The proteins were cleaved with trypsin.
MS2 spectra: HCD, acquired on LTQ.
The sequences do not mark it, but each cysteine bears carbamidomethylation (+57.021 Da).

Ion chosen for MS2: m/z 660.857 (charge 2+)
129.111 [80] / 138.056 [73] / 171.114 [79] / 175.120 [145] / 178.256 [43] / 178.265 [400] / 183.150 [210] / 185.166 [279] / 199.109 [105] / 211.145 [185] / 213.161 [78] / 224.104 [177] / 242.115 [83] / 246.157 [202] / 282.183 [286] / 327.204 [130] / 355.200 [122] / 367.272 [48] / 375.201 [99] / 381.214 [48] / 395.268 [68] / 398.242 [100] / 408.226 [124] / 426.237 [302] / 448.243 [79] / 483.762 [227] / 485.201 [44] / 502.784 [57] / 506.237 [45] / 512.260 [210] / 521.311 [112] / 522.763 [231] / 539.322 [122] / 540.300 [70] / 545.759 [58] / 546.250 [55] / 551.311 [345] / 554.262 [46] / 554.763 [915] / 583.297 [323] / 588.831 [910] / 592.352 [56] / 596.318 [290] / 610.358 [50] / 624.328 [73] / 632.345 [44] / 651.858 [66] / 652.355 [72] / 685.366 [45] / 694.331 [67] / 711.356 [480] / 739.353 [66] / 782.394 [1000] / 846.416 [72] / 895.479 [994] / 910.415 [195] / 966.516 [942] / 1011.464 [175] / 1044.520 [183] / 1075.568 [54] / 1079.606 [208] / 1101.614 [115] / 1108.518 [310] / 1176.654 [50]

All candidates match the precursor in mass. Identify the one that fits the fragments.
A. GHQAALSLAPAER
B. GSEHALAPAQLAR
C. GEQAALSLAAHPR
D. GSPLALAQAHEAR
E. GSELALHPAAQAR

D, peptide GSPLALAQAHEAR. b and y ions matched to peaks: 3 for A, 6 for B, 3 for C, 21 for D and 6 for E.

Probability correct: 0.99
Labelled peaks:
m/z 175.120: y1
m/z 183.150: PL-CO internal
m/z 211.145: PL internal
m/z 224.104: b3-H2O
m/z 242.115: b3
m/z 246.157: y2
m/z 282.183: PLA internal
m/z 327.204: a4
m/z 355.200: b4
m/z 375.201: y3
m/z 395.268: PLAL internal
m/z 398.242: a5
m/z 408.226: b5-H2O
m/z 426.237: b5
m/z 448.243: y8^2
m/z 483.762: y9^2
m/z 512.260: y4
m/z 521.311: b6-H2O
m/z 539.322: b6
m/z 540.300: y10^2
m/z 583.297: y5
m/z 588.831: y11^2
m/z 592.352: b7-H2O
m/z 610.358: b7
m/z 632.345: y12^2
m/z 651.858: p-H2O^2
m/z 652.355: p-H2O^2 13C
m/z 694.331: y6-NH3
m/z 711.356: y6
m/z 782.394: y7
m/z 895.479: y8
m/z 966.516: y9
m/z 1079.606: y10
m/z 1176.654: y11